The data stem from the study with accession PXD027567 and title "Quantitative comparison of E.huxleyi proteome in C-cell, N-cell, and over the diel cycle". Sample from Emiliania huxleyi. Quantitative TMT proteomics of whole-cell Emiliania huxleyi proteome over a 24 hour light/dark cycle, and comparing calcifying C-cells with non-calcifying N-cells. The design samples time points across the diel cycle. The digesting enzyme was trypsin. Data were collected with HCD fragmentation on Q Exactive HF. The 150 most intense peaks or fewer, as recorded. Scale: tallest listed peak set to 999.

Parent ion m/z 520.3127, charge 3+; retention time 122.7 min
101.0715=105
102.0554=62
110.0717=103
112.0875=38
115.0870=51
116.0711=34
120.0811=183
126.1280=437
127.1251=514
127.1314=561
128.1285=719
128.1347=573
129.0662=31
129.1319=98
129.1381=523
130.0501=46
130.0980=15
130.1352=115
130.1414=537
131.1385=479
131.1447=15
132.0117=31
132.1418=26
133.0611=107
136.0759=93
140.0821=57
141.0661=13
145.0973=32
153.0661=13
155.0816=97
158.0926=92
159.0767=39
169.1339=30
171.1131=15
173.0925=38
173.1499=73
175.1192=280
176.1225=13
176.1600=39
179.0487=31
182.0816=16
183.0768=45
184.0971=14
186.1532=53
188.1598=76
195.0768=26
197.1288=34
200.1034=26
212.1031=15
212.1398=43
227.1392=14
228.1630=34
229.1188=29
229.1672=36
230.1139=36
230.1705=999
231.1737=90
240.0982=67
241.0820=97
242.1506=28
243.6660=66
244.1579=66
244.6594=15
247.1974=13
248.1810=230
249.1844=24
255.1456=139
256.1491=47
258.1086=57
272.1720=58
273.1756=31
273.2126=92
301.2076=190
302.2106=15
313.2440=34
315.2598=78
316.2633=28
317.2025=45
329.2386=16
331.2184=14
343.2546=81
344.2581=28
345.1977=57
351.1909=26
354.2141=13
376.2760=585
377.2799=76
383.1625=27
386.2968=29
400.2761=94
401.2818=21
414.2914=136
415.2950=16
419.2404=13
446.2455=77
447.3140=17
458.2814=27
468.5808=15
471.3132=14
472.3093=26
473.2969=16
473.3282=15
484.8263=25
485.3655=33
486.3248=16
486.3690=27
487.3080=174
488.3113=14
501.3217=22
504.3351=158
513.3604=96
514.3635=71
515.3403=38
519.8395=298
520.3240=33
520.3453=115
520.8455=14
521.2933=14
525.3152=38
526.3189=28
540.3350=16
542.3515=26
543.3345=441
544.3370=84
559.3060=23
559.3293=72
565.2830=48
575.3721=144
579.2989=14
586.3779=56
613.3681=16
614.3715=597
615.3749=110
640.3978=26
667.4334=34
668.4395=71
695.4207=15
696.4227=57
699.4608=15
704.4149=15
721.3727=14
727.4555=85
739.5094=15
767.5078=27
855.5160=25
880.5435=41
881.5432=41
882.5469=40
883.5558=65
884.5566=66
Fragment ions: 376.2760 is y1 +K(+229.16), 504.3351 is y2 +Q, 575.3721 is y3 +A, 704.4149 is y4 +E, 301.2076 is b1 +(+229.16)-A, 414.2914 is b2 +L, 543.3345 is b3 +E, 614.3715 is b4 +A, 727.4555 is b5 +L, 855.5160 is b6 +Q, 486.3248 is y2-18, 487.3080 is y2-17, 244.1579 is y2-17^2+, 273.2126 is a1, 386.2968 is a2, 515.3403 is a3, 586.3779 is a4, 699.4608 is a5, 101.0715 is Imm-Q, 102.0554 is Imm-E, 230.1705 is cleaved tag, 126.1280 is tag reporter, 127.1251 is tag reporter, 127.1314 is tag reporter, 128.1285 is tag reporter, 128.1347 is tag reporter, 129.1319 is tag reporter, 129.1381 is tag reporter, 130.1352 is tag reporter, 130.1414 is tag reporter, 131.1385 is tag reporter, 131.1447 is tag reporter, 132.1418 is tag reporter M+1, 231.1737 is cleaved tag M+1, 244.6594 is y2-17^2+ M+1, 302.2106 is b1 M+1, 377.2799 is y1 M+1, 415.2950 is b2 M+1, 488.3113 is y2-17 M+1, 544.3370 is b3 M+1, 615.3749 is b4 M+1
Top candidate: (+229.16)-ALEALQEAQK(+229.16) - 0.99
Modified residues: a TMT 6/10/11-plex tag on the N-terminus and a TMT 6/10/11-plex tag on K10
Monoisotopic mass: 1557.9132 Da
Matched intensity: 63%
Observed mass: 1557.916 Da